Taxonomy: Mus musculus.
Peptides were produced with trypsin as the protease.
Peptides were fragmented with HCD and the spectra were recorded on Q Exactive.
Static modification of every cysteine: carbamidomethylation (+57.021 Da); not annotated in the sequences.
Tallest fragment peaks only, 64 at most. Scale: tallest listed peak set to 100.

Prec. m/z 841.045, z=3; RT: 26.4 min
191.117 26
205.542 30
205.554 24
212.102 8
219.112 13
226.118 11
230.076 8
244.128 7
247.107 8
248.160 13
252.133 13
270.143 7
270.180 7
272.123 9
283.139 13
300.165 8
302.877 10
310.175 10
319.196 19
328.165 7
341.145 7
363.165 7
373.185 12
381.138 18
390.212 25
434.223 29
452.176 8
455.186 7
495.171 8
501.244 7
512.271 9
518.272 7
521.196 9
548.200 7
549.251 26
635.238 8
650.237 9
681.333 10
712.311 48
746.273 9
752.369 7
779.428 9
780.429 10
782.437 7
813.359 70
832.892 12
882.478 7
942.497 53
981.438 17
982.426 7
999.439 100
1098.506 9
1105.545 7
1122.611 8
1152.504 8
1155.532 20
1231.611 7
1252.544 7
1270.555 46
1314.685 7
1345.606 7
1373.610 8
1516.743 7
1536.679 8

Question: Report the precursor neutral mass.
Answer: 2520.113 Da; that is (m/z − 1.00728) times 3.

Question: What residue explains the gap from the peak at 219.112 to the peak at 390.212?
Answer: Gap: 171.100 | Match: lysine (K) with carbamylation | Residue mass: 171.101

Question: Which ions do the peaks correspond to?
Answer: y2 +TK at 248.160 | y3 +A at 319.196 | y4 +D at 434.223 | y5 +D at 549.251 | y6 +Y at 712.311 | y7 +T at 813.359 | y8 +W at 999.439 | y9 +V at 1098.506 | y10 +G at 1155.532 | y11 +D at 1270.555 | b2 +AF at 219.112 | b3 +K(carb) at 390.212 | b4 +Q at 518.272 | b5 +Y at 681.333 | b6 +A at 752.369 | b8 +ND at 981.438 | b10 +NG at 1152.504 | y11-H2O at 1252.544 | b3-NH3 at 373.185 | b4-NH3 at 501.244 | a2 at 191.117 | internal-ND at 230.076 | internal-GVD at 272.123 | internal-K(carb)Q at 300.165 | internal-QYA at 363.165 | internal-TYDD at 495.171

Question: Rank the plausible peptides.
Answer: AFK(carb)QYANDNGVDGVWTYDDATK - strong, 90%

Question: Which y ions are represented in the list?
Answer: y2, y3, y4, y5, y6, y7, y8, y9, y10 and y11.

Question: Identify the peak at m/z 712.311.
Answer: m/z 712.311 corresponds to y6, i.e. the last 6 residues (YDDATK), charge 1+.